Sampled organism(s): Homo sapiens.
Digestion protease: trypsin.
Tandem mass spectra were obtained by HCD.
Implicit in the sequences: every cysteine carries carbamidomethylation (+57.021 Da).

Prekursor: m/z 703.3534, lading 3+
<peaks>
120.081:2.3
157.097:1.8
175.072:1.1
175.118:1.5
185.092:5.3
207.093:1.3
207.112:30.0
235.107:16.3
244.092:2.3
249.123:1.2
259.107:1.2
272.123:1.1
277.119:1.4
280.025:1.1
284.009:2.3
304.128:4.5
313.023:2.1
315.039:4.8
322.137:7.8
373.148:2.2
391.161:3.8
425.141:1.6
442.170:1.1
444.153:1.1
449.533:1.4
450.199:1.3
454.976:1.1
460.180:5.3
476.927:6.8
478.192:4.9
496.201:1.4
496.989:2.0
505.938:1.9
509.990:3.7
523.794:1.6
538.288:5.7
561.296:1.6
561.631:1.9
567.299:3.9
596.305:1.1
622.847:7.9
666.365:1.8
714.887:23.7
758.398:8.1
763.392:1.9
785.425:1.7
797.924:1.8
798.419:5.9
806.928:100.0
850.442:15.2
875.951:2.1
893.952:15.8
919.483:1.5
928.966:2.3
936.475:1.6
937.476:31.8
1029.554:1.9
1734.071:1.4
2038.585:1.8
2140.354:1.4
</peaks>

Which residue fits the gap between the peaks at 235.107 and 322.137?
The interval measures 87.030 and matches serine (S), residue mass 87.032.

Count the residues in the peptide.
Length: 20 residues.

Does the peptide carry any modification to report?
Negative.

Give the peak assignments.
- y1, 175.12
- y9++, 523.79
- y11++, 622.85
- y12++, 666.37
- y13++, 714.89
- y14++, 758.40
- y15++, 806.93
- y16++, 850.44
- y17++, 893.95
- y17+++, 596.31
- y18++, 937.48
- b2, 235.11
- b3, 322.14
- b5, 496.20
- y9-NH3, 1029.55
- y15-H2O++, 797.92
- y15-NH3++, 798.42
- y18-NH3++, 928.97
- b3-H2O, 304.13
- b4-H2O, 391.16
- b5-H2O, 478.19
- a2, 207.11
- internal SP-CO, 157.10
- internal SS, 175.07
- internal SP, 185.09
- internal SSP, 272.12
- immonium F, 120.08

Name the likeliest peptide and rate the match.
SFSSSPSPSPTPSPHRPSIR
Assignment confidence: 99%
Other contenders: none found